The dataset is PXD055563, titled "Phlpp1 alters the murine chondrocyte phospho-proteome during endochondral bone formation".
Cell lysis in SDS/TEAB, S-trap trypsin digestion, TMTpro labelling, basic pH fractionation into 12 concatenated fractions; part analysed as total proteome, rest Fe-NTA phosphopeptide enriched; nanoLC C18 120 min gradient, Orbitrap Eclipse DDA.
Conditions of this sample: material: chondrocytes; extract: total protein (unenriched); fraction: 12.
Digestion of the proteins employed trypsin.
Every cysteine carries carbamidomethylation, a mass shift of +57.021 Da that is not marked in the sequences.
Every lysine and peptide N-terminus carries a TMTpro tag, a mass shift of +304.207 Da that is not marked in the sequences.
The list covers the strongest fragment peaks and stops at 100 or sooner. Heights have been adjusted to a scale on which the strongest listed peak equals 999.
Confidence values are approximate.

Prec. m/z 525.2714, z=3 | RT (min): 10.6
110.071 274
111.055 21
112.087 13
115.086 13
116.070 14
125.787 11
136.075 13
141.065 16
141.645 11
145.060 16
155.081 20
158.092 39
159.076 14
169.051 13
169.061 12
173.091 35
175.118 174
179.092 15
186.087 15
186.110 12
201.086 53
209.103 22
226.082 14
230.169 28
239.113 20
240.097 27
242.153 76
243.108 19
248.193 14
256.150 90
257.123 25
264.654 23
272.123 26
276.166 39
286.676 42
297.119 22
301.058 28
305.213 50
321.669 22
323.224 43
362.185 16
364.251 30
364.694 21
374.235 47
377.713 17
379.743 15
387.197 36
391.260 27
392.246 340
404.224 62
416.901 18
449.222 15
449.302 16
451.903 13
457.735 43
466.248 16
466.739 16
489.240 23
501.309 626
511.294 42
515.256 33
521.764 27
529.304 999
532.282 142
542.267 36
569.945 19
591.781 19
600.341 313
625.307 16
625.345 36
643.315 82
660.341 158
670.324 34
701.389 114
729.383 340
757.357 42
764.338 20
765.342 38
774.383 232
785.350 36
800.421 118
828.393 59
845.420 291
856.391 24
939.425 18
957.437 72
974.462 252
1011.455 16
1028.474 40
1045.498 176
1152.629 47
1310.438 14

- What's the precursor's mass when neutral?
  M = (m/z − 1.00728) × 3 = 1572.792 Da.

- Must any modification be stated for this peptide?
  No, nothing to report.

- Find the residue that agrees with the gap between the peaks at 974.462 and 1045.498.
  The gap equals 71.036 and corresponds to alanine (A), which has a residue mass of 71.037.

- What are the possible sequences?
  SHAEANQQQTR
Estimated confidence: near certain
Runners-up: none found

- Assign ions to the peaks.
  529.304 b2, 501.309 a2, 392.246 b1, 729.383 b4, 600.341 b3, 845.420 y7, 110.071 immonium H, 974.462 y8, 774.383 y6, 1045.498 y9, 175.118 y1, 660.341 y5, 532.282 y4, 800.421 b5, 701.389 a4, 256.150 b2-18^2, 643.315 y5-17, 957.437 y8-17, 404.224 y3, 828.393 y7-17, 201.086 int. AE, 305.213 whole tag, 457.735 b6^2, 757.357 y6-17, 511.294 b2-18, 1028.474 y9-17, 276.166 y2, 158.092 y1-17, 387.197 y3-17, 173.091 int. AE-28, 515.256 y4-17, 364.251 a1, 521.764 b7^2, 272.123 int. AEA, 257.123 int. QQ, 209.103 int. HA, 321.669 y5-18^2, 243.108 int. NQ, 591.781 y10^2, 449.222 b6-17^2, 186.087 int. AN, 112.087 immonium R-17